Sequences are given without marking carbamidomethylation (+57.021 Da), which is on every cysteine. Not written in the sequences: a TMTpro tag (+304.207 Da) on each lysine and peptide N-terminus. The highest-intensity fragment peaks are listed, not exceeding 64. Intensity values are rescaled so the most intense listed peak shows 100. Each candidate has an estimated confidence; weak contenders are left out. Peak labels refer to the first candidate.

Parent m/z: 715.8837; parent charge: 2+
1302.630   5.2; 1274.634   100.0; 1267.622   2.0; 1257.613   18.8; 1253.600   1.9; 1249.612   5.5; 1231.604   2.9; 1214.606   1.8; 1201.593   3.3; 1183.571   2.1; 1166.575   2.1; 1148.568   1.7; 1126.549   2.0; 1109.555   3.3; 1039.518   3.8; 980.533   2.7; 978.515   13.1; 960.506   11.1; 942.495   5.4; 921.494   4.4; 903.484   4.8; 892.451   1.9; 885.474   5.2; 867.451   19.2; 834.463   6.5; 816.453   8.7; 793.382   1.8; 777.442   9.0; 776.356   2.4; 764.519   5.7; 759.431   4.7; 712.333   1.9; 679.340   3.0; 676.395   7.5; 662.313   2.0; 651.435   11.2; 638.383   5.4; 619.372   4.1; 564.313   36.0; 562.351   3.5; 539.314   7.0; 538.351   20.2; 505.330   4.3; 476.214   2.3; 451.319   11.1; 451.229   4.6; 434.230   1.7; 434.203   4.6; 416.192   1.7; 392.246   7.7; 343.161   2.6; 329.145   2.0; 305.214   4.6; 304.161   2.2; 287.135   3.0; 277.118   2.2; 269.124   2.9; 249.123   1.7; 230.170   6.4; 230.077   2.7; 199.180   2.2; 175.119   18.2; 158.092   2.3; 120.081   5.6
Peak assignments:
175.119 y1 +R
304.161 y2 +E
451.229 y3 +F
564.313 y4 +I
679.340 y5 +D
793.382 y6 +N
892.451 y7 +V
1039.518 y8 +F
392.246 b1 +S
539.314 b2 +F
638.383 b3 +V
867.451 b5 +ND
980.533 b6 +I
158.092 y1-NH3
287.135 y2-NH3
434.203 y3-NH3
662.313 y5-NH3
776.356 y6-NH3
329.145 internal-VND
343.161 internal-NDI
476.214 internal-FVND
120.081 immonium F
305.214 tag ion
Ranking:
#1 SFVNDIFER: near certain, 99%
Theoretical neutral mass: 1429.7526 Da | Explained intensity: 31% | Termini: one end was not made by the enzyme | Order taken from the database: none

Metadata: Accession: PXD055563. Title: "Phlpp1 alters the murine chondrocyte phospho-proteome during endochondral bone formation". Sample source (organism): Mus musculus. Conditions of this sample: material: chondrocytes; extract: total protein (unenriched); fraction: 06. Proteins were digested with trypsin. Mass spectrometer: Orbitrap Fusion Lumos.